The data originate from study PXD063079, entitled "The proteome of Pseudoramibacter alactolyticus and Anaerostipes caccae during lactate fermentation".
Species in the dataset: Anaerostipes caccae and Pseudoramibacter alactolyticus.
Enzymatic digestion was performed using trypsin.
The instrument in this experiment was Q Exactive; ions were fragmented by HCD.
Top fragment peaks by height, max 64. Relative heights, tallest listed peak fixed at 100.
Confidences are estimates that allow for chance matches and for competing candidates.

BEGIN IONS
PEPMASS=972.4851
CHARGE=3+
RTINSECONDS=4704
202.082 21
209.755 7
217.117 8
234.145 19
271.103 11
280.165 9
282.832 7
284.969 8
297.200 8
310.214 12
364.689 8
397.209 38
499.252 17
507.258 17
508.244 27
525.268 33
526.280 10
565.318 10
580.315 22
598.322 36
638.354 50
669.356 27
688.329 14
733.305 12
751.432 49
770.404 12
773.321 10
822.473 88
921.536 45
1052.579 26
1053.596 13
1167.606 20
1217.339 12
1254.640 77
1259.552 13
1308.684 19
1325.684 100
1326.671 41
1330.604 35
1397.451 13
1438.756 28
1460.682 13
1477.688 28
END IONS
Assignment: NSSPLVATSTEDGAFIASDMVALLQYSK [0.99]
Modifications: none; Precursor error: +2.2 ppm; Bonds covered: 18 of 27; Source protein: Glutamine--fructose-6-phosphate aminotransferase [isomerizing] (glmS, B0MBM7); Location: 173-200; Species: Anaerostipes caccae; Measured neutral mass: 2914.433 Da; Stretches of unproven order: N1-S2, S3-L5, S9-A14, S27-K28
Fragment assignments: 202.082 -> b2, 217.117 -> y2-NH3, 234.145 -> y2, 271.103 -> b3-H2O, 310.214 -> int. PLV, 397.209 -> y3, 499.252 -> b5, 507.258 -> y4-H2O, 508.244 -> y4-NH3, 525.268 -> y4, 580.315 -> b6-H2O, 598.322 -> b6, 638.354 -> y5, 669.356 -> b7, 751.432 -> y6, 770.404 -> b8, 822.473 -> y7, 921.536 -> y8, 1052.579 -> y9, 1167.606 -> y10, 1254.640 -> y11, 1325.684 -> y12, 1330.604 -> b14, 1438.756 -> y13, 1477.688 -> b15